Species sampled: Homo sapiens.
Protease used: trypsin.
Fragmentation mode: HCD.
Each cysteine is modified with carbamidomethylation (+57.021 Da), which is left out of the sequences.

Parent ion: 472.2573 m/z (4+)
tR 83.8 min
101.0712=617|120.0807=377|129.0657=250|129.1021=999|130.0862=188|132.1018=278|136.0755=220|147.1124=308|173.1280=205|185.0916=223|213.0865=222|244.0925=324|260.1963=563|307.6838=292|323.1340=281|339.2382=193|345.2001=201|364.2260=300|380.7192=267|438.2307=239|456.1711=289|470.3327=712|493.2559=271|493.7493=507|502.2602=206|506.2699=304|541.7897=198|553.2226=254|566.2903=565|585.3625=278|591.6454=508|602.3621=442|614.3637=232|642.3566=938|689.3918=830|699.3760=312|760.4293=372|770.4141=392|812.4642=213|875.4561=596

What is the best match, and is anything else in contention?
LSVRDALGAQN[Deamidated]ASGERIK (confidence 99%)

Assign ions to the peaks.
  101.0712 imm. Q
  129.0657 int. GA
  129.1021 y1-H2O
  130.0862 y1-NH3
  147.1124 y1
  173.1280 a2
  244.0925 int. QN[Deamidated]
  260.1963 y2
  345.2001 y6++
  380.7192 y7++
  438.2307 y8++
  493.2559 y9-H2O++
  493.7493 y9-NH3++
  502.2602 y9++
  566.2903 y11++
  591.6454 y17+++
  602.3621 y5
  614.3637 a6
  642.3566 b6
  689.3918 y6
  760.4293 y7
  812.4642 b8
  875.4561 y8

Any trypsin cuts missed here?
2: after R4 and R16.

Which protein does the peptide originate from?
Asparaginyl-tRNA synthetase (NARS2, Q96I59), residues 28 to 45.

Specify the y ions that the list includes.
y1, y2, y5, y6, y7, y8, y9, y11 and y17.

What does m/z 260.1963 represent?
m/z 260.1963 is assigned as y2, that is, the last 2 residues (IK), charge 1+.